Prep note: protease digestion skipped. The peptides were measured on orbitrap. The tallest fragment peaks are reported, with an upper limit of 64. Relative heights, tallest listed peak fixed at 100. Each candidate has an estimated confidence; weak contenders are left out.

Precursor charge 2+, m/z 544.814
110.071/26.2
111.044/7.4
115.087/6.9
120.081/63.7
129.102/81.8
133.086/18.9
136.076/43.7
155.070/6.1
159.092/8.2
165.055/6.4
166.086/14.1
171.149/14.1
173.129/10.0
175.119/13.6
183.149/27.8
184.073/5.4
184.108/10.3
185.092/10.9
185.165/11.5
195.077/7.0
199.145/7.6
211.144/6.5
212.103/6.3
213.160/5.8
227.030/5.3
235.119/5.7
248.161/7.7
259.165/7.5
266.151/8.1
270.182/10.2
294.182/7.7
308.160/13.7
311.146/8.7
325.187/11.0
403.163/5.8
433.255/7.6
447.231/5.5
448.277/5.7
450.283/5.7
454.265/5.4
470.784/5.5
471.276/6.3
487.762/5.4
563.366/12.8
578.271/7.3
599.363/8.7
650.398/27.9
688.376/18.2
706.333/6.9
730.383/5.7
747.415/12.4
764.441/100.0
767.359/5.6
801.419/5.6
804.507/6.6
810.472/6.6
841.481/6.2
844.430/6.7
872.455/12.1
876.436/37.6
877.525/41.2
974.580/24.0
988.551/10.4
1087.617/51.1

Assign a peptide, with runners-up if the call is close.
NPINSIRKF
Match probability: 99%

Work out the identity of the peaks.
{"imm(F)": 120.081, "y(1)": 166.086, "a(2)": 184.108, "b(2)-NH3": 195.077, "b(2)": 212.103, "y(2)": 294.182, "b(3)-NH3": 308.160, "b(3)": 325.187, "y(3)-NH3": 433.255, "y(3)": 450.283, "y(4)": 563.366, "y(5)": 650.398, "y(6)-NH3": 747.415, "y(6)": 764.441, "y(7)": 877.525, "y(8)": 974.580}

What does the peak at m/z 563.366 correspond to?
You are looking at y(4) at m/z 563.366, which corresponds to the last 4 residues (IRKF), charge 1+.